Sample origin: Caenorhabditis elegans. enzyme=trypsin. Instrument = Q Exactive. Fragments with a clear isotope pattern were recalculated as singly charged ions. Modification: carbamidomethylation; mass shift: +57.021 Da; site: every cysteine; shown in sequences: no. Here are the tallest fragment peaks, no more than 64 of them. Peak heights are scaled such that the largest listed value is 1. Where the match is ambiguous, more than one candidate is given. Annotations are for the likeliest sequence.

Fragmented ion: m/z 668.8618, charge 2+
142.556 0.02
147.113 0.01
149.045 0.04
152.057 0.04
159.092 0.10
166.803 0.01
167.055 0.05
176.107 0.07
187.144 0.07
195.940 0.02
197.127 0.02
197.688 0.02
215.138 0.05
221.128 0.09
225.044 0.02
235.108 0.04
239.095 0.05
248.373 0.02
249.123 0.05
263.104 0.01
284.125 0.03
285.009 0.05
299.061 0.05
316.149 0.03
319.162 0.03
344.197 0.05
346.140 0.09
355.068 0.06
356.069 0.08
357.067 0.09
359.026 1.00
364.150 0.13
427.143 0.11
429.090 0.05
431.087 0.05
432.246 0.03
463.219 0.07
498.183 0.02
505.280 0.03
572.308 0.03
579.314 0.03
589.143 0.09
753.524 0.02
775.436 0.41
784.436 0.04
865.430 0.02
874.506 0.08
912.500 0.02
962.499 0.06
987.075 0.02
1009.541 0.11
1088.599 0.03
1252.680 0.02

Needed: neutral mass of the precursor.
M = (m/z − 1.00728) × 2 = 1335.709 Da.

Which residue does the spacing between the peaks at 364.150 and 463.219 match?
The gap equals 99.069 and corresponds to valine (V), which has a residue mass of 99.068.

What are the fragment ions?
y1 147.113 | y3 319.162 | y4 432.246 | y5 579.314 | y7 775.436 | y8 874.506 | y10 1088.599 | b2 249.123 | b3 364.150 | b4 463.219 | b3-H2O 346.140 | a2 221.128 | internal TDV 316.149 | internal PVF 344.197 | internal PVFLD 572.308

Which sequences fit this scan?
* FTDVVPVFLDGK, 99%

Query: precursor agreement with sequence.
m/z (calc) = 668.8610; error = +1.2 ppm.